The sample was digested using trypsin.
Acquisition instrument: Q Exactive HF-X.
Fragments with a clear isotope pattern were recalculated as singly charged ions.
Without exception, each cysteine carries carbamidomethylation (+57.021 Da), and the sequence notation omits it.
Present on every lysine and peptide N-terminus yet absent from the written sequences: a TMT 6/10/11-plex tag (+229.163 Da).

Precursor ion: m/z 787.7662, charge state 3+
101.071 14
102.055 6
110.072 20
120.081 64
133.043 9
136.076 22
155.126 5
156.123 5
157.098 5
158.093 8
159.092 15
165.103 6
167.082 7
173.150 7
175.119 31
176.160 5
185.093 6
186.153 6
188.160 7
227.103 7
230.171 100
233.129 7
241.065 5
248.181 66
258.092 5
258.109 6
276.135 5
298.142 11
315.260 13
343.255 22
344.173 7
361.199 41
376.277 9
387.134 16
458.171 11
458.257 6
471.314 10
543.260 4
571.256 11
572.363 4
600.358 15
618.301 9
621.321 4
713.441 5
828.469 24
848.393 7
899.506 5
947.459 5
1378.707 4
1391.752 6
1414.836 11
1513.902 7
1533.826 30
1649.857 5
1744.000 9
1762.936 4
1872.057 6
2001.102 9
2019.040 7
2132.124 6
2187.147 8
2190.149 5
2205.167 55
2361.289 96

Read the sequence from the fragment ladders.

For precursor m/z 787.7662 and charge 3+: neutral mass 2360.277 Da.

y fragments, read from the C-terminus, starting with one water and one proton (19.018):
y1 175.119: +156.101 = R
y2 361.199: +186.080 = W
y4 618.301: +257.102 = a gap (could be A + W, or C(+57.02) + P, or E + Q, in either order)
y6 848.393: +230.092 = a gap (could be E + T, or M + V, in either order)
y7 947.459: +99.066 = V
y9 1391.752: +444.293 = a gap (could be K(+229.16) + S, in either order)
y11 1533.826: +142.074 = maybe A + A
y ion 2019.040: +485.214 = unidentified residues
From the last y ion to the intact peptide (MH+): 342.24 = L/I with the terminal +229.16

Beginning at a proton (1.007), read the b ions from the N-terminus:
b1 343.255: +342.248 = L/I with the terminal +229.16
b2 471.314: +128.059 = Q
b3 600.358: +129.044 = E
b4 713.441: +113.083 = L/I
b5 828.469: +115.028 = D
b6 899.506: +71.037 = A
b ion 1414.836: +515.330 = unidentified residues
b ion 1513.902: +99.066 = V
b ion 1744.000: +230.098 = a gap (could be E + T, or M + V, in either order)
b ion 1872.057: +128.057 = Q
b ion 2001.102: +129.045 = E
(MH+ - H2O) less the final b ion: 342.17 = a gap (could be R + W, in either order)

b 899.506 plus y 1391.752 differs from the neutral mass plus two protons by 71.03 = A

These steps get as far as LQELDAA(444.293 Da)V(230.098 Da)QEWR, leaving the gaps open. L = Leu or Ile.

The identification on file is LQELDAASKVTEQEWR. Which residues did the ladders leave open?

444.293 = SK(tmt) (calculated 444.290)
230.098 = TE (calculated 230.090)
Calculated mass 2360.274 Da; observed 2360.277 Da.

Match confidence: very high
Assigned peaks: 101.071 = Imm-Q; 102.055 = Imm-E; 158.093 = y1-17; 159.092 = Imm-W; 175.119 = y1; 230.171 = cleaved tag; 258.109 = internal DAA; 315.260 = a1; 343.255 = b1; 344.173 = y2-17; 361.199 = y2; 471.314 = b2; 572.363 = a3; 600.358 = b3; 618.301 = y4; 713.441 = b4; 828.469 = b5; 848.393 = y6; 899.506 = b6; 947.459 = y7; 1391.752 = y9; 1414.836 = b9; 1513.902 = b10; 1533.826 = y11; 1744.000 = b12; 1872.057 = b13; 2001.102 = b14; 2019.040 = y15; 2361.289 = precursor